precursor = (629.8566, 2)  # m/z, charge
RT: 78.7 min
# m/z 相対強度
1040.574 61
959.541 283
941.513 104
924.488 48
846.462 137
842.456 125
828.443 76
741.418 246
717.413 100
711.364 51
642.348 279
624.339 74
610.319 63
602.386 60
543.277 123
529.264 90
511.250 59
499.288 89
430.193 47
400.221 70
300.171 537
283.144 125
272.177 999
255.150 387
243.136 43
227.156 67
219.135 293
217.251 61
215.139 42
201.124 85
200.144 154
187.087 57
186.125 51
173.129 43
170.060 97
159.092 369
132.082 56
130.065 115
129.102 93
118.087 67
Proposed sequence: WLIEDGKVVTV
Estimated probability: 0.99
Chemical formula: C59H95N13O17 | Precursor mass error: +1.4 ppm | Intensity explained: 61% | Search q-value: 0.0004 | Source protein: Nuclear migration protein nudC (NUDC, Q9Y266) | Residues: 233-243 | Organism: Homo sapiens | Neutral mass: 1257.699 Da
Matched peaks: y1 118.087 | immonium W 159.092 | internal-GK 186.125 | y2-H2O 201.124 | internal-IE-CO 215.139 | y2 219.135 | internal-IE 243.136 | a2 272.177 | b2 300.171 | internal-DGKV 400.221 | internal-EDGK 430.193 | y6 602.386 | y7 717.413 | y8-H2O 828.443 | b7 842.456 | y8 846.462 | b8-NH3 924.488 | b8 941.513 | y9 959.541 | b9 1040.574

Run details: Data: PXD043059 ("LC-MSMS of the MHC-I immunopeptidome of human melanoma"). The sample comes from Homo sapiens. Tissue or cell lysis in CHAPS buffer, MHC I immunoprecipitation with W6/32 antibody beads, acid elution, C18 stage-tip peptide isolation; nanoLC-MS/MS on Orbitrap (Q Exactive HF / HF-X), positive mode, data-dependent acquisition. Sample details: extract: MHC class I immunoprecipitated peptides. There was no protease digestion in this experiment.